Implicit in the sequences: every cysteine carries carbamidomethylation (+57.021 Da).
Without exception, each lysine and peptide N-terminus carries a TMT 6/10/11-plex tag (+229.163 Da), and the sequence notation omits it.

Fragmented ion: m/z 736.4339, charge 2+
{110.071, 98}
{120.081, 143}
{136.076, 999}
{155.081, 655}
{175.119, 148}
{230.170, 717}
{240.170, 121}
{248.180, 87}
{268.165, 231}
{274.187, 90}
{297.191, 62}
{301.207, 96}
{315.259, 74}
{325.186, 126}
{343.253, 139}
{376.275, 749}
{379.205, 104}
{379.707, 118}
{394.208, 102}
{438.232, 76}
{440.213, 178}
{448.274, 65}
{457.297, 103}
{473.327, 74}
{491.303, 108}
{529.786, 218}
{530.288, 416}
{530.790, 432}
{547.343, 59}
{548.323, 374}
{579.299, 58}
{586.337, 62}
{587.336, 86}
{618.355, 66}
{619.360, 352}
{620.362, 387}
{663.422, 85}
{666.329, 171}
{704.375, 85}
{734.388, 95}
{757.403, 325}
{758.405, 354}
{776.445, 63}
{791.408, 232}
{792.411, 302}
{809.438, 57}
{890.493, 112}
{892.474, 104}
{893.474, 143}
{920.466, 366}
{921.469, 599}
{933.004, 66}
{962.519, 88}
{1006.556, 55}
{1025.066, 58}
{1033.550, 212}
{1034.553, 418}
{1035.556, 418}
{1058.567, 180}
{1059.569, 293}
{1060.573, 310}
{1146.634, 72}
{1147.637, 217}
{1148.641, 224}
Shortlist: {"AFVFDSLSK": "45%"}
Annotated peaks:
376.275 y1
663.422 y4
301.207 b1
448.274 b2
547.343 b3
809.438 b5
120.081 immonium F
230.170 tag ion

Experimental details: Species sampled: Oceanidesulfovibrio marinus. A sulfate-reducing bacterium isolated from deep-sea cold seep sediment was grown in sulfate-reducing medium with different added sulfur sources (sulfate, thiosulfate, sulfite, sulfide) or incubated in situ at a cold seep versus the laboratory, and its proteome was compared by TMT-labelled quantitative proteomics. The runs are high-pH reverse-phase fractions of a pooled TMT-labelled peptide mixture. Sample details: run type: fraction series; strain: CS1; material: cells. Digestion protease: trypsin. Tandem mass spectra were obtained on Q Exactive Plus by means of HCD fragmentation.